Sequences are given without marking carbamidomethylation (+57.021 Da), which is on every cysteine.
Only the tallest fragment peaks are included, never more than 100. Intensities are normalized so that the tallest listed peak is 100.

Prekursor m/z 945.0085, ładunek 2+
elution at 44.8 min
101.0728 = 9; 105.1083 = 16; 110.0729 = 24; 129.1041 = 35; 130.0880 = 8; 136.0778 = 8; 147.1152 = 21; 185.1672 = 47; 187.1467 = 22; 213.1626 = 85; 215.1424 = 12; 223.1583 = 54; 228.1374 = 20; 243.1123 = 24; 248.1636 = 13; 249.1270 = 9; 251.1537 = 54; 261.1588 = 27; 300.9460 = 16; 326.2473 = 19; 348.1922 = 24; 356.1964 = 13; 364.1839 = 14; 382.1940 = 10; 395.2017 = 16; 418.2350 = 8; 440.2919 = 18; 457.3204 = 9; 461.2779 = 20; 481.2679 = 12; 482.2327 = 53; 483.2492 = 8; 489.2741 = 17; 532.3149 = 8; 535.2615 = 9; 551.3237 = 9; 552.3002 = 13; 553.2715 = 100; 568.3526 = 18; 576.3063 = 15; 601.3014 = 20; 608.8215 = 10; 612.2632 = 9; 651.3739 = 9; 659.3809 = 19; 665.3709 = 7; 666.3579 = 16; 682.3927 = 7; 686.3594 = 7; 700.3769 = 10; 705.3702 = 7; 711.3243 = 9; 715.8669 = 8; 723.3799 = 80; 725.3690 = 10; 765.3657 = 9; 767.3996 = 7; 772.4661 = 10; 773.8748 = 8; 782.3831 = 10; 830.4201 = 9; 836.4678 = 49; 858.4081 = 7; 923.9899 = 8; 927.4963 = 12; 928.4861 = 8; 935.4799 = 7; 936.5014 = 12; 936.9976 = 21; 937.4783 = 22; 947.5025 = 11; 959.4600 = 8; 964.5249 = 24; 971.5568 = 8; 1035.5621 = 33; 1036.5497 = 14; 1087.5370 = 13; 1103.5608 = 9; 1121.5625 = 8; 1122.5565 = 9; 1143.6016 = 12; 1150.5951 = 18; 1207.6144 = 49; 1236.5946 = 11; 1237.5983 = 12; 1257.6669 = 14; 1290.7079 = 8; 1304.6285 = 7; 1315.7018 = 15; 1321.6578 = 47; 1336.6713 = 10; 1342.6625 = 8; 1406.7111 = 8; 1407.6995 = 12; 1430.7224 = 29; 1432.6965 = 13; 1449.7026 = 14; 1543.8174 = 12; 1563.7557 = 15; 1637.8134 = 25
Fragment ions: 101.0728 imm(Q); 129.1041 y1-H2O; 130.0880 y1-NH3; 147.1152 y1; 185.1672 a2; 213.1626 b2; 228.1374 internal LN; 243.1123 internal NQ; 248.1636 y2; 326.2473 b3; 356.1964 internal LNQ; 395.2017 y3; 418.2350 y4-CH4SO; 440.2919 b4; 482.2327 y4; 489.2741 y5-CH4SO; 535.2615 y5-H2O; 551.3237 b5-NH3; 553.2715 y5; 568.3526 b5; 659.3809 y7-CH4SO; 665.3709 b6-NH3; 666.3579 y6; 682.3927 b6; 705.3702 y7-H2O; 723.3799 y7; 725.3690 y14^2; 772.4661 y8-CH4SO; 773.8748 y15-NH3^2; 782.3831 y15^2; 830.4201 y16-NH3^2; 836.4678 y8; 947.5025 y9-NH3; 964.5249 y9; 1035.5621 y10; 1150.5951 y11; 1207.6144 y12; 1257.6669 y13-CH4SO; 1304.6285 y13-NH3; 1321.6578 y13; 1432.6965 y14-NH3; 1563.7557 y15
Candidate peptides:
* VLLNQNGDAQLGIASM[+15.9949]TK, probability 99%
Modified residues: oxidation on M16; Elemental formula: C79H137N23O28S; Precursor mass error: +15.9 ppm; Explained intensity: 55%; Source protein: serine-type D-Ala-D-Ala carboxypeptidase (RAK27_15080, A0AAW9K5Y1); Location: 54-71; Observed mass: 1888.002 Da; Stretches of unproven order: V1-L2
Probably co-isolated: TRDIDVTTSNLVDISNK, charge 2, m/z 946.01; its peaks: 261.1588 y2; 348.1922 y3; 461.2779 y4; 576.3063 y5; 601.3014 b5; 1290.7079 y12; 1315.7018 b12; 1430.7224 b13; 1543.8174 b14

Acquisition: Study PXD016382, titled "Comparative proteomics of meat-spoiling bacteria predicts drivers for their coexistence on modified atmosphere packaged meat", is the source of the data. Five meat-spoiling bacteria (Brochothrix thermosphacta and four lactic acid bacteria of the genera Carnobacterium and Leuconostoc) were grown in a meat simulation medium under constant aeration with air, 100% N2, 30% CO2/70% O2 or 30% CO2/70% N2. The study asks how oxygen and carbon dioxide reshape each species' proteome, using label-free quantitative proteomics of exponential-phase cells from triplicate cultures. Sample details: material: bacterial cells; medium: meat simulation medium; time: exponential growth phase. Proteolysis was carried out with trypsin. Measured on Q Exactive HF-X (HCD).